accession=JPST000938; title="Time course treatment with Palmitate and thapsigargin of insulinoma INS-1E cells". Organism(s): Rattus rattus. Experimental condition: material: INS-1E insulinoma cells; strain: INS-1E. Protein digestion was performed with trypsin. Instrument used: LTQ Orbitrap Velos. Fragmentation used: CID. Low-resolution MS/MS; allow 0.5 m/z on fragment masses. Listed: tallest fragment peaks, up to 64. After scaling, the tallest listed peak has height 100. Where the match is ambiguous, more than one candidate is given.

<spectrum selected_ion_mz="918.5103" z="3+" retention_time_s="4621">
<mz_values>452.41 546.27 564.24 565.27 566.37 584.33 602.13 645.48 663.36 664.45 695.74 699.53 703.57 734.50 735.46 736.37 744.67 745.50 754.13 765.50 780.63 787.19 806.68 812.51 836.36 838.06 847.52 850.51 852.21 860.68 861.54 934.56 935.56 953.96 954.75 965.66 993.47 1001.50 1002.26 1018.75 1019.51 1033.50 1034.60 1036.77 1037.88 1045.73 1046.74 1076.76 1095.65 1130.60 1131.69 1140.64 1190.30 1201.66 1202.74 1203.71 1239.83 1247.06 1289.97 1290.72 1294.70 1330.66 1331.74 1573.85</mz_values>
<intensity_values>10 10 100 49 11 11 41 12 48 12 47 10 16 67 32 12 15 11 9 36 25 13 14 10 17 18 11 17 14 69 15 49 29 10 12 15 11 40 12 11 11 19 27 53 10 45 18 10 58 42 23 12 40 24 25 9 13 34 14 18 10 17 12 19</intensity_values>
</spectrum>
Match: (+304.21)-GVFVVGAVEQVVASAAEAYQVLSR
Assignment confidence: 90%
Mods: an iTRAQ 8-plex tag on the N-terminus; Calculated monoisotopic mass: 2752.5066 Da; Precursor mass error: +0.9 ppm; Explained intensity: 29%; From protein: Kinesin-like protein KIF15 (Kif15, Q7TSP2); Location: 194-217; Residues whose order the peaks leave open: G1-V5, G6-A7, E9-Q10, V11-A13, S14-A15, A16-E17, S23-R24
Annotated peaks: 584.33 -> y5-H2O+, 602.13 -> y5+, 765.50 -> y6+, 780.63 -> b13++, 806.68 -> b5+, 836.36 -> y7+, 850.51 -> b15-H2O++, 934.56 -> b7+, 935.56 -> b7+ iso1, 965.66 -> y8+ or y19-H2O++, 1033.50 -> b8+, 1036.77 -> y9+, 1037.88 -> y9+ iso1, 1076.76 -> b19++, 1140.64 -> b20++, 1190.30 -> b21++, 1247.06 -> b22++, 1290.72 -> b10+